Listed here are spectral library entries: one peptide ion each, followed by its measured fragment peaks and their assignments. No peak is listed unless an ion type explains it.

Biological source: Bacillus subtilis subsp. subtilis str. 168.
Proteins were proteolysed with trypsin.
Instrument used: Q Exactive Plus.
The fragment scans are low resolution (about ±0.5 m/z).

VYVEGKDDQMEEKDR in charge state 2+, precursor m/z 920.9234
  263.14  6 (b2)
  418.27  18 (y3)
  529.29  8 (y4-H2O)
  547.26  33 (y4)
  647.51  7 (y10^2+)
  658.37  10 (b6-H2O or y5-H2O)
  667.11  17 (y11-H2O^2+)
  731.48  48 (y12-H2O^2+)
  740.64  27 (y12^2+)
  773.52  16 (b7-H2O)
  780.94  15 (y13-H2O^2+)
  790.09  81 (y13^2+)
  791.49  28 (b7)
  792.49  8 (b7 M+1)
  807.45  25 (y6)
  808.41  8 (y6 M+1)
  862.53  9 (y14-H2O^2+)
  871.62  30 (y14^2+)
  888.46  7 (b8-H2O)
  935.50  22 (y7)
  936.45  5 (y7 M+1)
  1032.56  14 (y8-H2O)
  1050.48  100 (y8)
  1051.52  22 (y8 M+1)
  1147.39  11 (b10-H2O or y9-H2O)
  1148.40  15 (y9-NH3 or b10-NH3)
  1165.56  100 (y9 or b10)
  1293.66  26 (y10)
  1332.57  13 (y11-H2O)
  1350.61  72 (y11)
  1351.66  18 (y11 M+1)
  1423.44  13 (b12)
  1424.63  5 (b12 M+1)
  1479.61  28 (y12)
  1480.57  11 (y12 M+1)
  1578.70  16 (y13)
  1579.80  6 (y13 M+1)
  1648.65  8 (b14-H2O)
  1649.53  6 (b14-H2O M+1)
  1666.65  32 (b14)
  1667.79  25 (b14 M+1)
Certainty: 99%

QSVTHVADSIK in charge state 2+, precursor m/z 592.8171
  198.19  8 (b2-H2O)
  260.26  6 (y2)
  297.24  7 (b3-H2O)
  315.15  3 (b3)
  347.28  100 (y3)
  385.52  26 (y7^2+)
  399.29  5 (b4-NH3)
  435.79  23 (y8^2+)
  462.42  13 (y4)
  533.32  74 (y5)
  536.27  40 (b5-NH3)
  553.38  11 (b5)
  632.44  56 (y6)
  633.45  8 (y6 M+1)
  634.45  14 (b6-H2O)
  635.33  46 (b6-NH3)
  636.39  18 (b6-NH3 M+1)
  705.44  10 (b7-H2O)
  706.38  13 (b7-NH3)
  707.19  4 (b7-NH3 M+1)
  751.48  5 (y7-H2O)
  769.40  47 (y7)
  770.41  11 (y7 M+1)
  820.39  46 (b8-H2O)
  821.40  97 (b8-NH3)
  822.38  25 (b8-NH3 M+1)
  838.38  20 (b8)
  839.54  9 (b8 M+1)
  870.48  28 (y8)
  871.50  10 (y8 M+1)
  907.45  8 (b9-H2O)
  969.57  16 (y9)
  970.59  9 (y9 M+1)
  1020.49  9 (b10-H2O)
Certainty: 99%

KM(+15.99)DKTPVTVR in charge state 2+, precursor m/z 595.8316
  175.14  3 (y1)
  373.24  2 (b3-H2O)
  375.34  3 (y3)
  391.22  8 (b3)
  499.99  20 (b9-H2O^2+)
  532.01  100 (y9^2+)
  571.38  38 (y5)
  654.46  7 (y6-H2O)
  672.47  43 (y6)
  673.50  10 (y6 M+1)
  800.58  27 (y7)
  801.60  12 (y7 M+1)
  915.54  23 (y8)
  916.55  15 (y8 M+1)
  998.68  10 (b9-H2O)
Certainty: 99%

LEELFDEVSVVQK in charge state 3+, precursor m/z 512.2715
  147.13  6 (y1)
  243.03  4 (b2)
  275.17  6 (y2)
  321.12  12 (y6-H2O^2+)
  330.17  7 (y6^2+)
  374.20  27 (y3)
  438.74  10 (b7^2+)
  473.31  11 (y4)
  485.05  18 (b4)
  542.22  6 (y5-H2O)
  560.29  100 (y5)
  561.37  9 (y5 M+1)
  572.25  16 (b10-H2O^2+)
  630.69  7 (b11^2+)
  632.34  16 (b5)
  659.38  23 (y6)
  747.23  13 (b6)
  876.23  97 (b7)
  877.24  9 (b7 M+1)
  975.38  9 (b8)
  1161.55  4 (b10)
Certainty: 99%

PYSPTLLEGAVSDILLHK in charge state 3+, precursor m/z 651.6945
  233.07  6 (a2)
  261.14  12 (b2)
  266.22  4 (y2-H2O)
  284.24  3 (y2)
  348.29  6 (b3)
  397.24  4 (y3)
  413.37  2 (y7^2+)
  463.02  3 (y8^2+)
  479.80  9 (b9^2+)
  510.29  5 (y4)
  515.27  3 (b10^2+)
  526.87  3 (y10^2+)
  559.12  33 (y16-H2O^3+)
  704.47  2 (y13^2+)
  738.49  6 (y6)
  739.60  2 (y6 M+1)
  754.86  2 (y14^2+)
  772.39  5 (b7)
  803.51  19 (y15^2+)
  825.49  16 (y7)
  838.31  25 (y16-H2O^2+ or y16-NH3^2+)
  847.29  100 (y16^2+)
  924.49  7 (y8)
  925.65  3 (y8 M+1)
  928.49  9 (y17^2+)
  958.47  3 (b9)
  995.63  2 (y9)
  1029.49  9 (b10)
  1030.33  2 (b10 M+1)
  1052.59  9 (y10)
  1053.71  3 (y10 M+1)
  1181.67  4 (y11)
  1182.74  2 (y11 M+1)
Certainty: 99%